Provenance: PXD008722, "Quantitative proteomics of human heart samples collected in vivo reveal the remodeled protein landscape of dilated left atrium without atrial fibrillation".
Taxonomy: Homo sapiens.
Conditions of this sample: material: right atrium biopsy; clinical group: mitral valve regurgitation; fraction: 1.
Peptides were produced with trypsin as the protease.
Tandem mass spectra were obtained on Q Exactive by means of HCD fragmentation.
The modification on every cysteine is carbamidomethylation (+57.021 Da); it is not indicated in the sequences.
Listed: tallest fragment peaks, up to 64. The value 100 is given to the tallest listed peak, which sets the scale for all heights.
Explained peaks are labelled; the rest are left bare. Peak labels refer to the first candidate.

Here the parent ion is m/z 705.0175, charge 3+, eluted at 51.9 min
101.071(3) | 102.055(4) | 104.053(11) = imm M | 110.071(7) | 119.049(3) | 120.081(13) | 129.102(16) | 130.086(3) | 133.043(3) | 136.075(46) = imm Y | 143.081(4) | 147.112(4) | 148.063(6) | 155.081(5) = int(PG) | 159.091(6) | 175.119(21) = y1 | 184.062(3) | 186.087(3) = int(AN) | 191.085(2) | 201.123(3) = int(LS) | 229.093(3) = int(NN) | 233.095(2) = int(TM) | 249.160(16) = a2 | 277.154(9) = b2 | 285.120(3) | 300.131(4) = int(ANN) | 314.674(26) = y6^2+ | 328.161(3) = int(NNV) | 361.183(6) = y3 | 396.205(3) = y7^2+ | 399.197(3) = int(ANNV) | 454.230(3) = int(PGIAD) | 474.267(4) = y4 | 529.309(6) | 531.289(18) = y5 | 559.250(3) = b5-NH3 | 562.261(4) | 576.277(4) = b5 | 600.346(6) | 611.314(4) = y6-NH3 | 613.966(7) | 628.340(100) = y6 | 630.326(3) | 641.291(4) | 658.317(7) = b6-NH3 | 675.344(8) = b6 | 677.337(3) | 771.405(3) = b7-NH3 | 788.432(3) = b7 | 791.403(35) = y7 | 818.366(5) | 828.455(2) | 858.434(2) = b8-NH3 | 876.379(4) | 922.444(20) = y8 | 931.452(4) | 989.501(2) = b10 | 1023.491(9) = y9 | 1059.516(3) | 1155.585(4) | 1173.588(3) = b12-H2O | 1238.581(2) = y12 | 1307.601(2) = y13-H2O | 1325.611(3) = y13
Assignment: LYANNVLSGGTTMYPGIADR
Certainty: 99%
Modifications: none | Elemental formula: C92H145N25O30S | Calculated mass: 2112.0310 Da | Precursor mass error: -0.2 ppm | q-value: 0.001 | Order taken from the database: L1-Y2, A3-N5, A18-D19